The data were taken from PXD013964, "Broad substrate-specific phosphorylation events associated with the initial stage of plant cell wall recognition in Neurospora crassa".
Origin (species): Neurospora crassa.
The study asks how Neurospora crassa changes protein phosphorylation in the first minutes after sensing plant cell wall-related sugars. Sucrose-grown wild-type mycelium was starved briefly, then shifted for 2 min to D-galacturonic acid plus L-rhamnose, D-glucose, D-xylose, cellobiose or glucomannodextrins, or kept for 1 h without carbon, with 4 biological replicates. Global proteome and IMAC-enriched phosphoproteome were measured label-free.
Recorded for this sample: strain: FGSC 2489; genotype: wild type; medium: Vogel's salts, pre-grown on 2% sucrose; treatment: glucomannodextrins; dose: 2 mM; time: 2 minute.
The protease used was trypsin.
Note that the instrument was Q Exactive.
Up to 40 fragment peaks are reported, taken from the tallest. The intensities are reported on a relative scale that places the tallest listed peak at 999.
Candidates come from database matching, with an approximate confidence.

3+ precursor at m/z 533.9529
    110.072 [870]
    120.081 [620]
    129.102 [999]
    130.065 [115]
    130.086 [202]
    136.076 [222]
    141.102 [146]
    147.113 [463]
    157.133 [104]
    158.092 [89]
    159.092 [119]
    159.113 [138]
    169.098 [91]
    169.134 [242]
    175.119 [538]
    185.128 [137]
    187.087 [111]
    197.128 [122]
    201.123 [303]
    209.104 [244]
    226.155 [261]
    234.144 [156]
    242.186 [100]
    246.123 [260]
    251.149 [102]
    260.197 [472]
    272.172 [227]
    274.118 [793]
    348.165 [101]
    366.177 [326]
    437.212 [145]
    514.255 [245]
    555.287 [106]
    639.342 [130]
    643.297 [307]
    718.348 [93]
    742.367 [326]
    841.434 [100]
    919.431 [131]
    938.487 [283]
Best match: DIHAPKPVVEAMHR (99%)
Modified residues: none
Molecular formula: C70H114N22O19S
Calculated mass: 1598.8351 Da
Explained intensity: 34%
Backbone bonds with an ion: 8 of 13
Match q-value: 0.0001
Precursor neutral mass: 1598.837 Da
Labelled peaks:
m/z 110.072: H immonium
m/z 158.092: y1-NH3
m/z 175.119: y1
m/z 201.123: a2
m/z 348.165: b3-H2O
m/z 366.177: b3
m/z 437.212: b4
m/z 514.255: y4
m/z 643.297: y5
m/z 742.367: y6
m/z 841.434: y7
m/z 938.487: y8